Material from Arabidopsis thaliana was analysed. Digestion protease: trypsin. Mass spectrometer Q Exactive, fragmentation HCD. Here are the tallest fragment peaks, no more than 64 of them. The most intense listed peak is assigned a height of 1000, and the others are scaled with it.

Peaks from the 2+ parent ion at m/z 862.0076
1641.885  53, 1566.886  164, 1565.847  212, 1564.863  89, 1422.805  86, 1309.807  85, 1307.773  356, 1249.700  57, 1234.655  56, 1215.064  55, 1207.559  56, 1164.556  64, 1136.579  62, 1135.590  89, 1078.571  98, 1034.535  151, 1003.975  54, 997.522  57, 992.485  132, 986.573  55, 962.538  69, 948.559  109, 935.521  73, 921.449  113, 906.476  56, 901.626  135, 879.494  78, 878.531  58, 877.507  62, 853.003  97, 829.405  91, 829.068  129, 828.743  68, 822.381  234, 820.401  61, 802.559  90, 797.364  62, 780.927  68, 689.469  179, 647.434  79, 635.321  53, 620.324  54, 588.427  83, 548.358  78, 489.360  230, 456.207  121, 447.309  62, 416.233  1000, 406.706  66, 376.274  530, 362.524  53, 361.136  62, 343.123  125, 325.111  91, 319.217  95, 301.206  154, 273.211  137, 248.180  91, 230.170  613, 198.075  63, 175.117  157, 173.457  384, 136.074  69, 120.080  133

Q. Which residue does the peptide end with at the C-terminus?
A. Lysine, i.e. K.

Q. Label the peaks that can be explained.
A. {"immonium F": 120.080, "intact tag": 230.170, "a1": 273.211, "b1": 301.206, "y1": 376.274, "b2": 416.233, "y2": 489.360, "y3": 588.427, "b4": 620.324, "y4": 689.469, "y5": 802.559, "b6": 822.381, "precursor-H2O++": 853.003, "y6": 901.626, "b7": 921.449, "b8": 1034.535, "b9": 1135.590, "b10": 1234.655, "y10": 1307.773, "y11": 1422.805}

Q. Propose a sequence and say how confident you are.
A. (+229.16)-AN(+0.98)GFSDVITVLK(+229.16)
Estimated probability: 99%

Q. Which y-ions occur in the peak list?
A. y1, y2, y3, y4, y5, y6, y10 and y11.

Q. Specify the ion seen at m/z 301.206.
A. Ion b1 is the peak at m/z 301.206: the first residue (A), charge 1+.

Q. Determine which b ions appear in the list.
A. b1, b2, b4, b6, b7, b8, b9 and b10.